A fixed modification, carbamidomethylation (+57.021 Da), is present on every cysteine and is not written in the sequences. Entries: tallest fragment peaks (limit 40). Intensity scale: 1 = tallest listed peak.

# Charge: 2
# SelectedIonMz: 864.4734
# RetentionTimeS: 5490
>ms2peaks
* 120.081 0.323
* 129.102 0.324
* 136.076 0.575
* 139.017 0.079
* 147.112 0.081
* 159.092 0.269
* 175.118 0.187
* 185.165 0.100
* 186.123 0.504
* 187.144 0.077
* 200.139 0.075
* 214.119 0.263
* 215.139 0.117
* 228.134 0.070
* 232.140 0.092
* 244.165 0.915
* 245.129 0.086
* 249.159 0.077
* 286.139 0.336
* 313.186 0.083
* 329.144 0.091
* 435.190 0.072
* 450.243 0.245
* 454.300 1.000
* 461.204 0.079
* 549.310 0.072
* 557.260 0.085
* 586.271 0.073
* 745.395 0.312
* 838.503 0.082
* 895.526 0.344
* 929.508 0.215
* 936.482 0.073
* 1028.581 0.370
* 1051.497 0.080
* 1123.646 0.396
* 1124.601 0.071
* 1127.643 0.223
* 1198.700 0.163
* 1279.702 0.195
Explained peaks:
  147.112 y1 +K
  244.165 y2 +P
  454.300 y4 +PL
  838.503 y8
  895.526 y9 +G
  1123.646 y11 +DL
  286.139 b3 +GDL
  129.102 y1-18
  228.134 LGG internal
  329.144 GGDV internal
  136.076 immonium Y
Matches:
1. GDLYGVDLGGDVIPLPK 90%
Chemical formula: C79H126N18O25
Mass error: +10.5 ppm
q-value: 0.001
Precursor neutral mass: 1726.932 Da
Stretches of unproven order: G1-L3, Y4-V6, D7-L8, G10-I13, P14-L15

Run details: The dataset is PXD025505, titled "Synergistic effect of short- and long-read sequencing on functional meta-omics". Recorded for this sample: organism: human gut metagenome; material: feces; clinical group: healthy; extract: protein fraction from sequential DNA/RNA/protein extraction, in-gel tryptic digest. Peptides were produced with trypsin as the protease. Instrument of acquisition: Q Exactive HF.